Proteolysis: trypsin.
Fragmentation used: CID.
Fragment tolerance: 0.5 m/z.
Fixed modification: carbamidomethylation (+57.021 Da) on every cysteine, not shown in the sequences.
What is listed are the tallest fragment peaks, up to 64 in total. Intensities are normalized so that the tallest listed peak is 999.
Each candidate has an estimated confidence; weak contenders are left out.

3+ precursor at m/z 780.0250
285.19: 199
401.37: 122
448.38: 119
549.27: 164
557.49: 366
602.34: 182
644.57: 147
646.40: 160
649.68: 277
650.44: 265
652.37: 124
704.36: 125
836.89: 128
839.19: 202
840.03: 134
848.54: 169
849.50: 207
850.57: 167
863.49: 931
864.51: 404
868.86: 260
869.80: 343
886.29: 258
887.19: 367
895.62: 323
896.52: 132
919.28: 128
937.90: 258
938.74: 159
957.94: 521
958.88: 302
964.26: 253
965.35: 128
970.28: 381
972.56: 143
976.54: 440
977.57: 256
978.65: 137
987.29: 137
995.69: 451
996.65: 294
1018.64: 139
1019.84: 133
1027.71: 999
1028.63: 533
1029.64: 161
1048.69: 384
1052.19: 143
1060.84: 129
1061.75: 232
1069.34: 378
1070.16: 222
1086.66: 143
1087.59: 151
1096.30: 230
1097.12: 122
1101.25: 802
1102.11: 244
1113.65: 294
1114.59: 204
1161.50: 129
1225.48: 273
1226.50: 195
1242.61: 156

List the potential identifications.
HFDSDFM(+15.99)SLEHISNITTEAK [confident]

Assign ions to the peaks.
b_2 at 285.19, y_4 at 448.38, y_5 at 549.27, y_10^2 at 557.49, b_5 at 602.34, b_14^2 at 839.19, y_8 at 863.49, y_8 13C at 864.51, y_15^2 at 868.86, b_15^2 at 895.62, y_17^2 at 970.28, y_9 at 976.54, y_9 13C at 977.57, y_18^2 at 1027.71, b_18-18^2 at 1052.19, b_18^2 at 1060.84, b_19-18^2 at 1087.59, b_9 or b_19^2 at 1096.30, y_19^2 at 1101.25, y_10 at 1113.65, y_10 13C at 1114.59, b_10 at 1225.48, b_10 13C at 1226.50, y_11 at 1242.61

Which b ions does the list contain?
b2, b5, b10, b14, b15 and b18.

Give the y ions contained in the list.
y4, y5, y8, y9, y10, y11, y15, y17, y18 and y19.

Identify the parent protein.
Aspartate aminotransferase (B9G79_11495, A0A1Z3N9M2, Bdellovibrio bacteriovorus), residues 360 to 379.

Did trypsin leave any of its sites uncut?
No site was missed.